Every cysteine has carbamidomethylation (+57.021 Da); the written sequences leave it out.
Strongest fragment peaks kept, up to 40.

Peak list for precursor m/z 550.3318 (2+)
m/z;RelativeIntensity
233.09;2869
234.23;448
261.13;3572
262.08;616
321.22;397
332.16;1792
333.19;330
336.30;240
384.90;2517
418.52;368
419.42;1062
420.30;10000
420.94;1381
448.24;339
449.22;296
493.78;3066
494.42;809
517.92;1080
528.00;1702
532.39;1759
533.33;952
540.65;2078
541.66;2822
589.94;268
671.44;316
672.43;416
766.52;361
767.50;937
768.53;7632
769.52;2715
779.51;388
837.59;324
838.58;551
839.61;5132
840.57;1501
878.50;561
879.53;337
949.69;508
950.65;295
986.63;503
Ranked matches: {"IFAPNHVVAK[+4.0251]": 0.99}
Modifications: a SILAC label on K10 | Theoretical neutral mass: 1098.6488 Da | Precursor mass error: +0.3 ppm | Bond coverage: 8 of 9 | Precursor neutral mass: 1098.649 Da
Labelled peaks:
mz,ion
321.22,y3 +VAK[+4.0251]
420.30,y4 +V
671.44,y6 +NH
336.30,y6^2
768.53,y7 +P
384.90,y7^2
839.61,y8 +A
986.63,y9 +F
493.78,y9^2
261.13,b2 +IF
332.16,b3 +A
779.51,b7
878.50,b8 +V
949.69,b9 +A
233.09,a2
541.66,precursor-18^2
769.52,y7+i
840.57,y8+i
879.53,b8+i
950.65,b9+i

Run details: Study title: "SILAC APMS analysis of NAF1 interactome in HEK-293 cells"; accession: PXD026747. The sample derives from Homo sapiens. Conditions of this sample: strain: Flp-In T-REx 293; material: cells; time: 3 h induction. Peptides were produced with trypsin as the protease. Spectra from LTQ Orbitrap Elite. MS2 resolution: low (0.5 m/z tolerance).